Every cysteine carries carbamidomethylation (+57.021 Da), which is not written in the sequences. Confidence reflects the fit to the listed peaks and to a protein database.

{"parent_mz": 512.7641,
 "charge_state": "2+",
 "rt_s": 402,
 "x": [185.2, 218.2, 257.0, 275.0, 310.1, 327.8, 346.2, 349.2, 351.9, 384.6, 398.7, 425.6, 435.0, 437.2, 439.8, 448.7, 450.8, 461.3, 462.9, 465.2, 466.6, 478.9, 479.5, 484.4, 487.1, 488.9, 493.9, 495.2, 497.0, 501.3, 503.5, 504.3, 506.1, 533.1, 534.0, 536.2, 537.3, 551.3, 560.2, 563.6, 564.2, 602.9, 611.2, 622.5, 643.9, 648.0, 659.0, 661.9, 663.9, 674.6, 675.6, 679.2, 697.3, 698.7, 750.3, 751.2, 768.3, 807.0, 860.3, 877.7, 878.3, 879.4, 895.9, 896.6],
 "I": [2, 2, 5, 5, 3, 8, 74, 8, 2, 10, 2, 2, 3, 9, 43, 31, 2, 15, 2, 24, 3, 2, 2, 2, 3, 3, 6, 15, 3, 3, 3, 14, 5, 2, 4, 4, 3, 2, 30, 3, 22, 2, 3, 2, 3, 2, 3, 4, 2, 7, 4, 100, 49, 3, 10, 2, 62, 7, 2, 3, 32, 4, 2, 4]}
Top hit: GAQAHVDAGAK
How sure: near certain, 99%
Theoretical neutral mass: 1023.5098 Da | Bond coverage: 9 of 10 | Taxon: Trichococcus patagoniensis | Measured neutral mass: 1023.514 Da | Order not shown by the fragments: G1-A2
Marked peaks:
218.2	y2
275.0	y3
310.1	b4-18
346.2	y4
384.6	y8^2+
437.2	a5
439.8	b10^2+ or y9-18^2+
448.7	y9^2+
461.3	y5
465.2	b5
560.2	y6
564.2	b6
679.2	b7
697.3	y7
750.3	b8
768.3	y8
860.3	b10-18
878.3	b10

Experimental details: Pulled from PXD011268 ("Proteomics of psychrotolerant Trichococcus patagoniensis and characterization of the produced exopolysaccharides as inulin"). Sampled organism(s): Trichococcus patagoniensis. Recorded for this sample: strain: DSM 18806T; material: cells; treatment: growth at 0 °C; extract: French press lysate, in-gel tryptic digest; fraction: gel slice c. Digest: trypsin. Spectra were acquired by CID fragmentation; the instrument was LTQ Orbitrap. Fragment m/z values are accurate only to about 0.5.